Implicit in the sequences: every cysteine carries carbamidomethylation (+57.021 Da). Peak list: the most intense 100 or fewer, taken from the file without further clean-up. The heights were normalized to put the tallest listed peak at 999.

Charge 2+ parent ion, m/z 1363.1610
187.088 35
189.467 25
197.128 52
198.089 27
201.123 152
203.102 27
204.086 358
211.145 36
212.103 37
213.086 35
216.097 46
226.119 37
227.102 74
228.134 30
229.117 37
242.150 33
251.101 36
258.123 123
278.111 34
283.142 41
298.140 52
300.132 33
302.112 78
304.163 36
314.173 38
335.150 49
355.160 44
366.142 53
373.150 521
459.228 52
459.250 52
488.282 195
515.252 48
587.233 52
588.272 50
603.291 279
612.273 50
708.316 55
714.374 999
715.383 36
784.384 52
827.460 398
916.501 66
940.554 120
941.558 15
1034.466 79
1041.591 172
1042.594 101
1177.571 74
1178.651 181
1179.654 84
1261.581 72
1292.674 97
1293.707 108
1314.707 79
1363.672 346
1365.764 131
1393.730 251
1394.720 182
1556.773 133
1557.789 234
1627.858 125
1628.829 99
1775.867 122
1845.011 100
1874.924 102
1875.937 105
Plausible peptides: {"AWDISYNTFAYTNHTILPEALER": "99%"}
Modified residues: none; Elemental formula: C125H181N31O38; Mass error: -4.0 ppm; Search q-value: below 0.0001; Source protein: Alpha-1,4 glucan phosphorylase (A0A3Q0KNL7); Species: Schistosoma mansoni; Precursor neutral mass: 2724.307 Da
What each peak is: y2 at 304.163, y4 at 488.282, y6 at 714.374, y7 at 827.460, y8 at 940.554, y9 at 1041.591, y10 at 1178.651, y11 at 1292.674, y12 at 1393.730, y14 at 1627.858, b2 at 258.123, b3 at 373.150, int IS at 201.123, int LP at 211.145, int NT at 216.097, int PE at 227.102, int DI at 229.117, int SY at 251.101, int YN at 278.111, int PEA at 298.140, int WD at 302.112, int EAL at 314.173, y6 M+1 at 715.383, y8 M+1 at 941.558, y9 M+1 at 1042.594, y10 M+1 at 1179.654

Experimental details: Sample: Schistosoma mansoni. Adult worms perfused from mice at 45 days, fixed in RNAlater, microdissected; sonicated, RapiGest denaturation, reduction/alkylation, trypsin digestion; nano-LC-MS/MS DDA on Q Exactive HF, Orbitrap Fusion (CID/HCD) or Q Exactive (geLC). Conditions of this sample: material: male posterior third (back end); time: adult, 45 days after mouse infection; sex: male. Proteolysis: trypsin.